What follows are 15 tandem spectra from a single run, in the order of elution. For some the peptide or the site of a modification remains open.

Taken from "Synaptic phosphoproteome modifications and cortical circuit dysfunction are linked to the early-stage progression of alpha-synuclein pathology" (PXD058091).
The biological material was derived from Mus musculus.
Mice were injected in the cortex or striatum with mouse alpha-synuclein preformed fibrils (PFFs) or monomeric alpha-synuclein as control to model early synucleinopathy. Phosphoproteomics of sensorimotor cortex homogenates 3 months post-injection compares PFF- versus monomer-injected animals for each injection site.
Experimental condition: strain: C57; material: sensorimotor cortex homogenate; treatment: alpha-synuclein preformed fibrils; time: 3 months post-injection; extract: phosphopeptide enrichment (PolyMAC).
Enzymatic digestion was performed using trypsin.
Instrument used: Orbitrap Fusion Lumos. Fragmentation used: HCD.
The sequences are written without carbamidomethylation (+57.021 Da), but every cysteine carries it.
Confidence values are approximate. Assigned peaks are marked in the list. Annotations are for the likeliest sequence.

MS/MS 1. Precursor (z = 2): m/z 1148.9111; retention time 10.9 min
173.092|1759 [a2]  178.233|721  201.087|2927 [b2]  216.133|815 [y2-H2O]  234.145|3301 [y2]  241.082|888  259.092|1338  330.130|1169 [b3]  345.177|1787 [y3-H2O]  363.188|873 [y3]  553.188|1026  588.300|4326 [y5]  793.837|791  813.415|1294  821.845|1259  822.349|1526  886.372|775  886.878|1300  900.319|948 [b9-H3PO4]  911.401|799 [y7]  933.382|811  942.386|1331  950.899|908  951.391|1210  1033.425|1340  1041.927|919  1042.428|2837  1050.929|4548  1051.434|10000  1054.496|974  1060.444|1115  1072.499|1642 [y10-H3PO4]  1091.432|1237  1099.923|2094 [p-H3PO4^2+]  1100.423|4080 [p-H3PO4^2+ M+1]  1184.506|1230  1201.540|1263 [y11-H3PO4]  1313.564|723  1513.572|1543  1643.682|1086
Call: AEEEGGS(ph)EEEGSDRS(ph)PQESK, 0.90
Theoretical neutral mass: 2295.8054 Da | Backbone bonds with an ion: 6 of 19 | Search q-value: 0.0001 | From protein: Neurofilament medium polypeptide (Nefm, P08553) | Residues whose order the peaks leave open: A1-E2, E4-D13, R14-S15, P16-Q17, S19-K20

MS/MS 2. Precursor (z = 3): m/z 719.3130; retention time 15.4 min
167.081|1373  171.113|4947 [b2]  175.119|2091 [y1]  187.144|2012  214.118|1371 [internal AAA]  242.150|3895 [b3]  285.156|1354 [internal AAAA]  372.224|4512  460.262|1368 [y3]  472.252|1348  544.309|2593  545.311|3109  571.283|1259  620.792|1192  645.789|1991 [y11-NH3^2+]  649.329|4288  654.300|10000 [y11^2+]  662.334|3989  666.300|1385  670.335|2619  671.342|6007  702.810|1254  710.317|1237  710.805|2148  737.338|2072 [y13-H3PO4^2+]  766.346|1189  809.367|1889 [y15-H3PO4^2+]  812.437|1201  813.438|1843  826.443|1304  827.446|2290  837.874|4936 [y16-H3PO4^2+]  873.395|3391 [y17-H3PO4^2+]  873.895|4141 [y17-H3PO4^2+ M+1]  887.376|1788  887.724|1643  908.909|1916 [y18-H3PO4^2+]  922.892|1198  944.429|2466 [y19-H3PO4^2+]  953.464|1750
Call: VAAAAGSGPS(ph)PPCSPGHDRER, 0.85
Theoretical neutral mass: 2154.9266 Da | Backbone bonds with an ion: 5 of 20 | From protein: Phosphatidylinositol 4-kinase type 2-alpha (Pi4k2a, Q2TBE6) | Residues whose order the peaks leave open: V1-A2, A4-S10, P11-D18, R19-E20

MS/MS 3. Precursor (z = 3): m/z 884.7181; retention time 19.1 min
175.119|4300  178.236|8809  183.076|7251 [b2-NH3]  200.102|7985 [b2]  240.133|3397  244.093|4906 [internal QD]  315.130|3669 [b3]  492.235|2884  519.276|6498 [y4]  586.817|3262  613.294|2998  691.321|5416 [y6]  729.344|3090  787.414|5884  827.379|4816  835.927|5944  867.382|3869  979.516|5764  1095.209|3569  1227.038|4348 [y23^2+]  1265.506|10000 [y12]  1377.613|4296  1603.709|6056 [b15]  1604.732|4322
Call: AQDGAAM(ox)EMQPLKSEEGGDGDEKDK, 0.55; or AQDGAAMEM(ox)QPLKSEEGGDGDEKDK, 0.35
Localization is not certain.
From protein: Plasma membrane calcium-transporting ATPase 1 (Atp2b1, G5E829)

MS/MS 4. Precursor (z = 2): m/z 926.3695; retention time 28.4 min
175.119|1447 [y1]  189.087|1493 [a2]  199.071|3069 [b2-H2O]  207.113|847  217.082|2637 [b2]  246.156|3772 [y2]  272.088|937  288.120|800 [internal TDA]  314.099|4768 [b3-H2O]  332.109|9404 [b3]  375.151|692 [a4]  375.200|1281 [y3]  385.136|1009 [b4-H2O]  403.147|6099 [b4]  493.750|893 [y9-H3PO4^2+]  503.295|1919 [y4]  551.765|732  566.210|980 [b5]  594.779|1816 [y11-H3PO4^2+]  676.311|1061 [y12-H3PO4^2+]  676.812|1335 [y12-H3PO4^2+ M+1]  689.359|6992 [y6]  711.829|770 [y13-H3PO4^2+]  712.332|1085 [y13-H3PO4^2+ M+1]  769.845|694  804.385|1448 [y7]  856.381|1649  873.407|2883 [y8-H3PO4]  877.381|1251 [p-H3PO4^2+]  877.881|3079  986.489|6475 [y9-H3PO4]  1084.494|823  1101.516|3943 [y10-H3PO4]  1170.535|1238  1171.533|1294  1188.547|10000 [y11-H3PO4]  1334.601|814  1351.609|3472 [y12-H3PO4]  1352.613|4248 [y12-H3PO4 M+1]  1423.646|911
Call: DTDAYSDLS(ph)DGEKEAR, 0.99
Theoretical neutral mass: 1850.7207 Da | Backbone bonds with an ion: 10 of 15 | From protein: Protein FAM131B (Fam131b, Q3TY60) | Residues whose order the peaks leave open: D1-T2, S6-S9, G11-E12

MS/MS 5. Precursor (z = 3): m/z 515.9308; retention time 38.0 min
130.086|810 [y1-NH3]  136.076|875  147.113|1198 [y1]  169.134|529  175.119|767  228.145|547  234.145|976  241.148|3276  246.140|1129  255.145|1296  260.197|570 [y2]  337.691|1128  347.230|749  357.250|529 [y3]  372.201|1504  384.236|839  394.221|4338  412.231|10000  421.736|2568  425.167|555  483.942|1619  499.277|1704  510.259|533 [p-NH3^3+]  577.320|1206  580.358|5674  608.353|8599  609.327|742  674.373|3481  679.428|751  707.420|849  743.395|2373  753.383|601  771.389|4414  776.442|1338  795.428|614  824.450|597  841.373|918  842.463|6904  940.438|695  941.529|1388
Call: KQDGAVAMEMQPLK, 0.60

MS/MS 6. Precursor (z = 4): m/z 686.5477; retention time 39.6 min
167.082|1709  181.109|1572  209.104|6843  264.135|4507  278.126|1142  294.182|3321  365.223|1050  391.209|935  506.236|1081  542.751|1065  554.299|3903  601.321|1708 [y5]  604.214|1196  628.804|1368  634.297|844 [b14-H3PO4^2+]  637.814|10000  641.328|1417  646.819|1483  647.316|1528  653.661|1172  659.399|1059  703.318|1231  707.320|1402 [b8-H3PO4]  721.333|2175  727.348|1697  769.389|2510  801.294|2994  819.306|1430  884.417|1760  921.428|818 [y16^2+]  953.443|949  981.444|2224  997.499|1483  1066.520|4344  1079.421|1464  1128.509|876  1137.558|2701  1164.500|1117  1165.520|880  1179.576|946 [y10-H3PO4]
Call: MAS(ph)PPPSGPPSAAHTPFHQS(ph)PVEEK, 0.45; or MASPPPS(ph)GPPSAAHTPFHQS(ph)PVEEK, 0.05
Localization is not certain.

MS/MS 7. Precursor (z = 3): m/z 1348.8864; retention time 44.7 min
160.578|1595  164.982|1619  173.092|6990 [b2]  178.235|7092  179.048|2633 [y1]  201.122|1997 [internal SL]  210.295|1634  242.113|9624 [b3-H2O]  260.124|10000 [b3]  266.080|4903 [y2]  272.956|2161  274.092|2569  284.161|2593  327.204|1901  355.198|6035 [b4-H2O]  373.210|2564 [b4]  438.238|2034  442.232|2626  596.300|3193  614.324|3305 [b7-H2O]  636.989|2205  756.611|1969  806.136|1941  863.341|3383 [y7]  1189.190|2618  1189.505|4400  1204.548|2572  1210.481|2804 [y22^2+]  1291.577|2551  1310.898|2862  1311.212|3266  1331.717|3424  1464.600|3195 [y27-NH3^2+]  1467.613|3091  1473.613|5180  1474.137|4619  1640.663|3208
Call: TASLTSASS(ph)VDGSRPQPCAHSDSSEGMGQVNHTMEVSC, 0.15; or TASLTSASSVDGS(ph)RPQPCAHSDSSEGMGQVNHTMEVSC, 0.10; or TASLTSAS(ph)SVDGSRPQPCAHSDSSEGMGQVNHTMEVSC, 0.10; or TASLTS(ph)ASSVDGSRPQPCAHSDSSEGMGQVNHTMEVSC, 0.10
Localization is not certain.

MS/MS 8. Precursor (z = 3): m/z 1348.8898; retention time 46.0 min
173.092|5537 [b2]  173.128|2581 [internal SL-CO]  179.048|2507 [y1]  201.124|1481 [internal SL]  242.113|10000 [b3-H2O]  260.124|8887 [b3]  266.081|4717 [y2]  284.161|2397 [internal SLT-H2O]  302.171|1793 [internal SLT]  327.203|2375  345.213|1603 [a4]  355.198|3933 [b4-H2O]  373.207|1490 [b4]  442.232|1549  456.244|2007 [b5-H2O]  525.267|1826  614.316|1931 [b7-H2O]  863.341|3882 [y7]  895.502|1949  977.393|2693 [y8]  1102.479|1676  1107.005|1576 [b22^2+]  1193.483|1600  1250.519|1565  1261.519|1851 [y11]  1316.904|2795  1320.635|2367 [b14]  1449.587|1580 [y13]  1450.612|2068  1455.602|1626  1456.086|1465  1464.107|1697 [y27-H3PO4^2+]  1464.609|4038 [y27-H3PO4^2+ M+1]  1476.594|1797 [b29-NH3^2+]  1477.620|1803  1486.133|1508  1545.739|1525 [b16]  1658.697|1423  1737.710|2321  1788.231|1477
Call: TASLTSASSVDGSRPQPCAHSDS(ph)SEGMGQVNHTMEVSC, 0.45; or TASLTSASSVDGSRPQPCAHSDSS(ph)EGMGQVNHTMEVSC, 0.30; or TASLTSASSVDGSRPQPCAHS(ph)DSSEGMGQVNHTMEVSC, 0.15
Localization is not certain.
From protein: Protein NDRG4 (Ndrg4, Q8BTG7)

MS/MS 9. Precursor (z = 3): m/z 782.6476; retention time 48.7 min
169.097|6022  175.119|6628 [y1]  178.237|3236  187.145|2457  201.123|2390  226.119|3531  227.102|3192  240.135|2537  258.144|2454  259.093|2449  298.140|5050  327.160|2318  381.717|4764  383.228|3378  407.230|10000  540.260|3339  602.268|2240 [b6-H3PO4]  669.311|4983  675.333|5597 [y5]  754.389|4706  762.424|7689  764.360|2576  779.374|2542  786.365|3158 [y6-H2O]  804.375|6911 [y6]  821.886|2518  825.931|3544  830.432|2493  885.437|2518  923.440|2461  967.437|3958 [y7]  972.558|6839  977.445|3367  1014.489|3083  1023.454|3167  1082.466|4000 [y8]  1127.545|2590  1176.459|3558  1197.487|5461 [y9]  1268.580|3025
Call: FRGS(ph)GDTSNFDDYEEEEIR, 0.80; or FRGSGDTS(ph)NFDDYEEEEIR, 0.05; or FRGSGDT(ph)SNFDDYEEEEIR, 0.05
Localization is not certain.
From protein: cAMP-dependent protein kinase catalytic subunit beta (Prkacb, P68181)

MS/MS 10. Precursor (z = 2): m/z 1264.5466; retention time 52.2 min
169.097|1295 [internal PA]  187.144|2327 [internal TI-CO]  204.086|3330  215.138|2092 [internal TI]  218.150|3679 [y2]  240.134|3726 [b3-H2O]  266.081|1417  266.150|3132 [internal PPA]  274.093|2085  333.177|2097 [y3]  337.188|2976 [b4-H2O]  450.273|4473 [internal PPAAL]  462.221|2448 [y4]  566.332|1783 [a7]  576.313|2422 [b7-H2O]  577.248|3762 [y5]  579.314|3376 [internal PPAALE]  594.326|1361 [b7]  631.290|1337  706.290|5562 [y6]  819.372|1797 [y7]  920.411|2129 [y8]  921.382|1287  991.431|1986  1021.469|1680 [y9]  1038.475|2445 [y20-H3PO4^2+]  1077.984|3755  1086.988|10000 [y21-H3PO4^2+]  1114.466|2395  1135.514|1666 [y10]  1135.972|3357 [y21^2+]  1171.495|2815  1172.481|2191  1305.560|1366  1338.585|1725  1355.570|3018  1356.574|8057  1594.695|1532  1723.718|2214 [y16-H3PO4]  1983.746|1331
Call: GSLPPAALESSDS(ph)TNTTIEDEDAK, 0.55; or GSLPPAALESSDST(ph)NTTIEDEDAK, 0.15; or GSLPPAALESS(ph)DSTNTTIEDEDAK, 0.15; or GSLPPAALES(ph)SDSTNTTIEDEDAK, 0.10
Localization is not certain.
From protein: calcium/calmodulin-dependent protein kinase (Camk2b, Q5SVI1)

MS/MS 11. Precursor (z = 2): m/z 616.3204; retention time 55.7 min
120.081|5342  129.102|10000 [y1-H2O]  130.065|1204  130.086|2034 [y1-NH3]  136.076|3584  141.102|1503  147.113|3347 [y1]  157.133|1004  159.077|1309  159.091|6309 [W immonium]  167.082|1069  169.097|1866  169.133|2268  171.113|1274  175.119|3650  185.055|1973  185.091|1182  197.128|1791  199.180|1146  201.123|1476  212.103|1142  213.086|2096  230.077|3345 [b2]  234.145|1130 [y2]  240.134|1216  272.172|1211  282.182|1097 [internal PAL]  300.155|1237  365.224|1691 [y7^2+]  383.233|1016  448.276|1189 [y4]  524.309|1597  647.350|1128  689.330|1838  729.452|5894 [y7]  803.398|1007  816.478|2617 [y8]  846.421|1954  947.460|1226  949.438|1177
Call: DNWSPALTISK, 0.95
Theoretical neutral mass: 1230.6245 Da | Backbone bonds with an ion: 6 of 10 | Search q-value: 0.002 | Residues whose order the peaks leave open: D1-N2, P5-L7, T8-I9

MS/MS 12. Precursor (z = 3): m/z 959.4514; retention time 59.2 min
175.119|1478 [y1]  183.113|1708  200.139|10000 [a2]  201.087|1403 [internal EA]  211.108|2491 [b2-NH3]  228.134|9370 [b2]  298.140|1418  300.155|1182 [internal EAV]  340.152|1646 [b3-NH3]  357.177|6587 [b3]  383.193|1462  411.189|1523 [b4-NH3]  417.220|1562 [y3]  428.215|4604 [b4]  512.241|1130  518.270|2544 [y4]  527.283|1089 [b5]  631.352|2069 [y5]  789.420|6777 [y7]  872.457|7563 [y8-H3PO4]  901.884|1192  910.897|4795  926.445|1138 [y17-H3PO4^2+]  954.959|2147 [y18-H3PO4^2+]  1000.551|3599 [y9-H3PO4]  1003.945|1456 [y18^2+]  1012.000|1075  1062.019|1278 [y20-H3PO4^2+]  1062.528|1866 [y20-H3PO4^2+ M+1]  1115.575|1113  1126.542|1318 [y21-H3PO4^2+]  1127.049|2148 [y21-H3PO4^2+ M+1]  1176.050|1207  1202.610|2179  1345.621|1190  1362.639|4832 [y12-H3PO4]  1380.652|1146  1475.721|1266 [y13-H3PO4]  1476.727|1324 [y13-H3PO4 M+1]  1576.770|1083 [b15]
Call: NLEAVETLGSTSTICSDKT(ph)GTLTQNR, 0.90; or NLEAVETLGSTSTICSDKTGT(ph)LTQNR, 0.10
Localization is not certain.
Theoretical neutral mass: 2875.3270 Da | Backbone bonds with an ion: 11 of 25 | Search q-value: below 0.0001 | Residues whose order the peaks leave open: N1-L2, E6-L8, G9-C15, S16-T19, G20-T21, Q24-N25

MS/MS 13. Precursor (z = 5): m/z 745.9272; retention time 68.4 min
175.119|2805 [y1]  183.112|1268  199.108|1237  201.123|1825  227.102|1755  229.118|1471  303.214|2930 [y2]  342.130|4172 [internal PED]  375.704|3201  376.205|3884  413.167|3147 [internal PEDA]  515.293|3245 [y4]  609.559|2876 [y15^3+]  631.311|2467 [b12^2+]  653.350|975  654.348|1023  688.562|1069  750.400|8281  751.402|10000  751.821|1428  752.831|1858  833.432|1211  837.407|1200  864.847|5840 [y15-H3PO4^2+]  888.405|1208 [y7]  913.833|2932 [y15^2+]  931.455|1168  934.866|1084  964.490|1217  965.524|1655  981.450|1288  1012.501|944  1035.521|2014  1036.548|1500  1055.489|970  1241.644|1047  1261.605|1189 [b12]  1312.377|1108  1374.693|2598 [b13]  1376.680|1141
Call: MLPHAPGVQMQAIPEDAIPEES(ph)GDEDEEDPDKR, 0.60

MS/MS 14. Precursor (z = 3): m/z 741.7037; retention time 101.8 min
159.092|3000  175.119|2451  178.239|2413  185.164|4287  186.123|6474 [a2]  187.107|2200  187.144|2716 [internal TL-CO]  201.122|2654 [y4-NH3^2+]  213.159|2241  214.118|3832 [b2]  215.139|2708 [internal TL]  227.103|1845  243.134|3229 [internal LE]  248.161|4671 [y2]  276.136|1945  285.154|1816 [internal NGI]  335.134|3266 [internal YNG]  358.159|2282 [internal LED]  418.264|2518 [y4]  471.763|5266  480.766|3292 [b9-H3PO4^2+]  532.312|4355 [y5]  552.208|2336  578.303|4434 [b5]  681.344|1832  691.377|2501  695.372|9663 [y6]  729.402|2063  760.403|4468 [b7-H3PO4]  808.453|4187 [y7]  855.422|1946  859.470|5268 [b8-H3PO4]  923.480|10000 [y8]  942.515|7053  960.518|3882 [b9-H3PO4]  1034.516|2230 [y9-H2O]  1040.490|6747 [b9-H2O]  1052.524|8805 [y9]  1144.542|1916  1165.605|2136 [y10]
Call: NVVHQLS(ph)VTLEDLYNGITK, 0.90
Theoretical neutral mass: 2222.0984 Da | Backbone bonds with an ion: 10 of 18 | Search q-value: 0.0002 | From protein: DnaJ homolog subfamily A member 4 (Dnaja4, Q9JMC3) | Residues whose order the peaks leave open: N1-V2, V3-Q5, L6-T9, G16-I17, T18-K19

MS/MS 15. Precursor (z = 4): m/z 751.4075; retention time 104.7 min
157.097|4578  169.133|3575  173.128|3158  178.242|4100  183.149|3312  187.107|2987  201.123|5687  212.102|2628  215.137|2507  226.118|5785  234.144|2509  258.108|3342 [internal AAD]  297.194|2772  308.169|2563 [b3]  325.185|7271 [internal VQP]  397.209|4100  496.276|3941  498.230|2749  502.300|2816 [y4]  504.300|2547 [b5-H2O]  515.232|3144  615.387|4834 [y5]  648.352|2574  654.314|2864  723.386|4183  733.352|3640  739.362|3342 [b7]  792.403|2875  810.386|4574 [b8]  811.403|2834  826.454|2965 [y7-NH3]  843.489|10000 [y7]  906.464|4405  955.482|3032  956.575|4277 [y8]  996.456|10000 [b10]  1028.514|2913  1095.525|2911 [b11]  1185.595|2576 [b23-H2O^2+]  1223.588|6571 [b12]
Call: AHVTLGCAADVQPVQTGLDLLDILQQVK, 0.90
Theoretical neutral mass: 3001.5907 Da | Backbone bonds with an ion: 10 of 27 | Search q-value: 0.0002 | From protein: 2',3'-cyclic-nucleotide 3'-phosphodiesterase (Cnp, P16330) | Residues whose order the peaks leave open: A1-V3, T4-C7, A9-D10, P13-L20, D22-I23, Q25-K28